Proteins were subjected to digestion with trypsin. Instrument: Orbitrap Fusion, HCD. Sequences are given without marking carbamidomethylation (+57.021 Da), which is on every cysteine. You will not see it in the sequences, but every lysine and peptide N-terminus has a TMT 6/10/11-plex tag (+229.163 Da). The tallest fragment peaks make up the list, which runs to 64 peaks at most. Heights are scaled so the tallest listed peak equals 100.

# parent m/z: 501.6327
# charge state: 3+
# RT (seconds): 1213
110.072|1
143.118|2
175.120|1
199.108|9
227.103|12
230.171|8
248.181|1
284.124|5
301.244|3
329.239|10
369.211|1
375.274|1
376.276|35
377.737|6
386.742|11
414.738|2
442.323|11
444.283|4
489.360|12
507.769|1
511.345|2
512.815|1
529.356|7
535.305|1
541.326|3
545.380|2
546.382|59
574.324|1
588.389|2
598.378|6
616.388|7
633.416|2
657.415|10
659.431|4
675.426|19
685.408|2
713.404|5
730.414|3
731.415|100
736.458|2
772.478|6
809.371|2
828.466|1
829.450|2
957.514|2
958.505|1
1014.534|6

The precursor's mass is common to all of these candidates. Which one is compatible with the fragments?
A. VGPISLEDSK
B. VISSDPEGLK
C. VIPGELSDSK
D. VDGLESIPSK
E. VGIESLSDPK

Candidate B.

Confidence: 99%
Labelled peaks:
* 199.108 = internal PE-28
* 227.103 = internal PE
* 230.171 = cleaved tag
* 284.124 = internal PEG
* 301.244 = a1
* 329.239 = b1
* 376.276 = y1
* 377.737 = y5-18(2+)
* 386.742 = y5(2+)
* 442.323 = b2
* 489.360 = y2
* 511.345 = b3-18
* 529.356 = b3
* 546.382 = y3
* 588.389 = a4
* 598.378 = b4-18
* 616.388 = b4
* 657.415 = y4-18
* 675.426 = y4
* 713.404 = b5-18
* 731.415 = b5
* 772.478 = y5
* 828.466 = b6
* 957.514 = b7
* 1014.534 = b8